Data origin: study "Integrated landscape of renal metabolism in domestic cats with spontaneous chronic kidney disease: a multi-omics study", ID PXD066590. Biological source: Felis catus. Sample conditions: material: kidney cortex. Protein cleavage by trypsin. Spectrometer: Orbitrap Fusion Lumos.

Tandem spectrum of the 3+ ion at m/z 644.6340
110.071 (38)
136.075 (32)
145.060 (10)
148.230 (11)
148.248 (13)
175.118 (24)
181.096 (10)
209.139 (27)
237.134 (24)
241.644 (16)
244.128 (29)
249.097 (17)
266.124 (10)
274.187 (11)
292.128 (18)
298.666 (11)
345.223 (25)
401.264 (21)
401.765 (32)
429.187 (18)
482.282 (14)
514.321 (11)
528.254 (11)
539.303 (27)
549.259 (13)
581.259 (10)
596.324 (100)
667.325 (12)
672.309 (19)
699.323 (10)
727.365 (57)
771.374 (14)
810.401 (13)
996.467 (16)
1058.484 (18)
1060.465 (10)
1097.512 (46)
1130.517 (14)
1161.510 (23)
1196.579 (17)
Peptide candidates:
1) SGVYQHVTGEM[Oxidation]MGGHAVR (fairly high, 95%)
Modified residues: oxidation on M11; Chemical formula: C80H126N26O26S2; Theoretical neutral mass: 1930.8778 Da; Error: +1.2 ppm; Matched intensity: 85%; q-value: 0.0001; From protein: Cathepsin B (CTSB, A0ABI7WT34); Protein positions: 264-281; Organism: Felis catus; Precursor neutral mass: 1930.880 Da; Order taken from the database: S1-G2, Y4-Q5, G9-E10
Peak annotations: 596.324 -> y6; 727.365 -> y7; 1097.512 -> y11-CH4SO; 110.071 -> imm(H); 136.075 -> imm(Y); 244.128 -> b3; 209.139 -> int. HV-CO; 539.303 -> y5; 345.223 -> y3; 175.118 -> y1; 237.134 -> int. HV; 1161.510 -> y11; 672.309 -> b6; 1058.484 -> b10; 429.187 -> y8-NH3 2+; 292.128 -> int. YQ; 1196.579 -> y12-CH4SO; 996.467 -> y10-CH4SO; 241.644 -> y4 2+; 771.374 -> b7; 482.282 -> y4; 810.401 -> y8-CH4SO; 549.259 -> y11-CH4SO 2+; 667.325 -> y13-CH4SO 2+; 274.187 -> y2; 528.254 -> int. VYQH; 298.666 -> y6 2+; 699.323 -> y13 2+; 1060.465 -> y10; 145.060 -> b2; 581.259 -> y11 2+; 266.124 -> int. QH